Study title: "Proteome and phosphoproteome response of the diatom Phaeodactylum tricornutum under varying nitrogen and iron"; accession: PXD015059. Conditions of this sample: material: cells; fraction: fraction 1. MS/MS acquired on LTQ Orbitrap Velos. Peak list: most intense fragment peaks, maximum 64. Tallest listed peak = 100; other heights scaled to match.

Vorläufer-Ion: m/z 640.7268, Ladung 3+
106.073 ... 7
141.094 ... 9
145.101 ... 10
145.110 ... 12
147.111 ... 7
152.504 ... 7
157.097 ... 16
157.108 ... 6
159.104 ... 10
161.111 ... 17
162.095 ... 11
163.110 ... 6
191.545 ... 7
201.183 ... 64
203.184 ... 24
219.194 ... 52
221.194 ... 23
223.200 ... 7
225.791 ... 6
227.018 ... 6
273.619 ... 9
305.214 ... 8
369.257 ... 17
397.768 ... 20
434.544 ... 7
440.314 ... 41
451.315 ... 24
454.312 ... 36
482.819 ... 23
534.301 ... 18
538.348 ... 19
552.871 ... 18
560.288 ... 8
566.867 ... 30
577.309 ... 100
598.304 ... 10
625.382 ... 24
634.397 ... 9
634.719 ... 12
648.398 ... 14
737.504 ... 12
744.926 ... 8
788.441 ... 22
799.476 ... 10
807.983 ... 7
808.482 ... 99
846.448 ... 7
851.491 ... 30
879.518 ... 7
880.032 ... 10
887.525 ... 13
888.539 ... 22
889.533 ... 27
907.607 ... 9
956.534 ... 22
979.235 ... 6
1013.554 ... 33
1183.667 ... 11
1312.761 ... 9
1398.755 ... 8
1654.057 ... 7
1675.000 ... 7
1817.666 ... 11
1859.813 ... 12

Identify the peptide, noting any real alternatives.
[iTRAQ8plex]-K[iTRAQ8plex]GIGPAYSSK[iTRAQ8plex], secure, 99%

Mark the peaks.
305.21 tag ion; 369.26 b1 2+; 397.77 b2 2+; 451.32 y1; 454.31 b3 2+; 482.82 b4 2+; 538.35 y2; 566.87 b6 2+; 625.38 y3; 634.72 precursor-H2O 3+; 648.40 b7 2+; 737.50 b1; 788.44 y4; 907.61 b3; 956.53 y6; 1013.55 y7; 1183.67 y9

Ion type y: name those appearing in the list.
y1, y2, y3, y4, y6, y7 and y9.